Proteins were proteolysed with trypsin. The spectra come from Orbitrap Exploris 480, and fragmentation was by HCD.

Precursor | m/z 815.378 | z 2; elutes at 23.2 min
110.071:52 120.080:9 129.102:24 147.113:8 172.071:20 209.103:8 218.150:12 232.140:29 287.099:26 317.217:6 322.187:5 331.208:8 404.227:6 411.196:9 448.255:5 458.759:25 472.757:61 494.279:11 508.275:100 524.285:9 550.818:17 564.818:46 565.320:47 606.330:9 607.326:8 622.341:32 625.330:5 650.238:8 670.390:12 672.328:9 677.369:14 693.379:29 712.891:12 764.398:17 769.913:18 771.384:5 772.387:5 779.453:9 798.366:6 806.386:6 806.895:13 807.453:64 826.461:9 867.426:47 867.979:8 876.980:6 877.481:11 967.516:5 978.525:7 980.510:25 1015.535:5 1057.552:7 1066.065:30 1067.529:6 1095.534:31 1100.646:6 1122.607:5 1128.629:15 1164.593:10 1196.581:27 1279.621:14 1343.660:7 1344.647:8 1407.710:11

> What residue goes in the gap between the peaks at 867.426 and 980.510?
Observed difference: 113.084. Matching residue: leucine or isoleucine (L/I). Residue mass: 113.084.

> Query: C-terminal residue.
R, arginine.

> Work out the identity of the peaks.
232.140 (y2), 331.208 (y3), 565.320 (y5), 622.341 (y6), 693.379 (y7), 867.426 (y8), 980.510 (y9), 1095.534 (y10), 1196.581 (y11), 1343.660 (y12), 672.328 (y12^2), 172.071 (b2), 287.099 (b3), 650.238 (b6), 110.071 (immonium H), 120.080 (immonium F)

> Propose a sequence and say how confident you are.
  NGDFTDLC[Propionamide]AGPHVGR: 0.90

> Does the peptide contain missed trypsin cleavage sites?
No, none.

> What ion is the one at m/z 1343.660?
The signal at m/z 1343.660 corresponds to y12, namely the last 12 residues (FTDLCAGPHVGR), charge 1+.

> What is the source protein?
Threonine--tRNA ligase (thrS, B2UMJ4), residues 135 to 149.